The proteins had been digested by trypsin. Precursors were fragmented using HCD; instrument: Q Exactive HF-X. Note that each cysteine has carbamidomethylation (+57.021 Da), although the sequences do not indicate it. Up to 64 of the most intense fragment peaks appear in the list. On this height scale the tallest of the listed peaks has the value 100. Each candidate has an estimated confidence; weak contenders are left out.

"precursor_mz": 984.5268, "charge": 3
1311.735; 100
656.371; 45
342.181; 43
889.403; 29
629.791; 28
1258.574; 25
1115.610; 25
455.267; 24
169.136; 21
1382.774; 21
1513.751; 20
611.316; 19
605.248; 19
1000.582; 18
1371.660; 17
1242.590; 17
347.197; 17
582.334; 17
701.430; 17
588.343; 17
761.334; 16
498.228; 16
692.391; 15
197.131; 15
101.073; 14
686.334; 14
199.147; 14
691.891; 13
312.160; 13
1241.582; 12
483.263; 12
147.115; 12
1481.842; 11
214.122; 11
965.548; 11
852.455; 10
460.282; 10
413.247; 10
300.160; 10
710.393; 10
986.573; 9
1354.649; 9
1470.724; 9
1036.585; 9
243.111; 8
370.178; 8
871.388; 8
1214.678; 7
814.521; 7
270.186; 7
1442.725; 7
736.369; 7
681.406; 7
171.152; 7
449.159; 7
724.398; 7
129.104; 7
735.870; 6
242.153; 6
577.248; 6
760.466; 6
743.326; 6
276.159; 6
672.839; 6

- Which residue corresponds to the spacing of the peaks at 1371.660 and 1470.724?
  That is a gap of 99.064, so it matches valine (V) (residue mass 99.068).

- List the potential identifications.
  MMGEGVGVQPTNGIVVAPVDGEIIQIAEK (confident)

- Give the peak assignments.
  101.073 [immonium Q], 129.104 [y(1)-18], 147.115 [y(1)], 169.136 [int. PV-28], 171.152 [int. VV-28], 197.131 [int. PV], 199.147 [int. VV], 214.122 [int. GVG], 242.153 [int. IQ], 270.186 [int. GIV], 276.159 [y(2)], 300.160 [int. GEI], 312.160 [int. PVD], 347.197 [y(3)], 370.178 [int. PTNG], 413.247 [int. GEII], 449.159 [b(4)], 460.282 [y(4)], 483.263 [int. PTNGI], 498.228 [int. PVDGE], 582.334 [int. PTNGIV], 588.343 [y(5)], 605.248 [b(6)], 611.316 [int. PVDGEI], 656.371 [y(12)^2], 691.891 [y(13)^2], 692.391 [y(13)^2+i], 701.430 [y(6)], 743.326 [b(8)-18], 814.521 [y(7)], 871.388 [b(9)-18], 889.403 [b(9)], 1000.582 [y(9)], 1115.610 [y(10)], 1214.678 [y(11)], 1258.574 [b(13)], 1311.735 [y(12)], 1371.660 [b(14)], 1382.774 [y(13)], 1442.725 [a(15)], 1470.724 [b(15)], 1481.842 [y(14)]

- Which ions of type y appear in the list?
  y1, y2, y3, y4, y5, y6, y7, y9, y10, y11, y12, y13 and y14.

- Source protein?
  PTS glucose transporter subunit IIA (ypqE, A0A1D2KY84, Brochothrix thermosphacta), residues 40 to 68.

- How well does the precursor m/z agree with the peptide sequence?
  Calculated m/z: 984.5121; error: +15.0 ppm.

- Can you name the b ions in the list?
  b4, b6, b9, b13, b14 and b15.